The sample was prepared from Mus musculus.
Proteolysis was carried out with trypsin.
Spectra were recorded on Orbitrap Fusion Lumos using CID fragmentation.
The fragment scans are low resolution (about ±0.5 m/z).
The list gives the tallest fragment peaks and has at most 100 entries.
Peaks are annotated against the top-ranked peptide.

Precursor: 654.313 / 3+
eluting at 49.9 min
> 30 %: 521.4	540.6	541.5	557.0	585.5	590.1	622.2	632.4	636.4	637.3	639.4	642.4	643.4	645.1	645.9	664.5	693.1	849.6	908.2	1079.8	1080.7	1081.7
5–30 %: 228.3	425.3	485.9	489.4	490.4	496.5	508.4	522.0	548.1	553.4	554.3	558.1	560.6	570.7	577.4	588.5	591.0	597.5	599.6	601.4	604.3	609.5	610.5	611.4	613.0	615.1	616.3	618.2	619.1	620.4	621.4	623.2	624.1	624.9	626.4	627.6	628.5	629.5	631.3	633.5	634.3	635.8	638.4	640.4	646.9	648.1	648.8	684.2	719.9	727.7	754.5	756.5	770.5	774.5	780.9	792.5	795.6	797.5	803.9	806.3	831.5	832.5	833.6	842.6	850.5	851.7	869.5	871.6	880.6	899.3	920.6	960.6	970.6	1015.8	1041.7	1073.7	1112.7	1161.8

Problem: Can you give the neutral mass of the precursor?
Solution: The expression (m/z − 1.00728) × 3 evaluates to 1959.917 Da.

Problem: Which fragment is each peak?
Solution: y4 = 490.4 | y5 +S = 577.4 | y6 +S = 664.5 | y7 +Q = 792.5 | y8 +G = 849.6 | y9 +A = 920.6 | y10++ +A = 496.5 | b6 = 642.4 | b7 +Q = 770.5 | b9 +AE = 970.6 | b9++ = 485.9 | b10 +A = 1041.7 | b10++ = 521.4 | b11 +A = 1112.7 | b11++ = 557.0 | b12++ +G = 585.5 | b14++ +QS = 693.1 | b17++ +SDD = 851.7 | b18++ +I = 908.2 | y7-H2O = 774.5 | a3 = 228.3 | b6 isotope = 643.4 | y8 isotope = 850.5

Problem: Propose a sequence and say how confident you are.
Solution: TPGSWLQAEAAGQSSDDIK
Posterior probability: 0.99
Not ruled out: none

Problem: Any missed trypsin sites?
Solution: No missed sites.

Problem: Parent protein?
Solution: WAS/WASL-interacting protein family member 3 (Wipf3, P0C7L0), residues 453 to 471.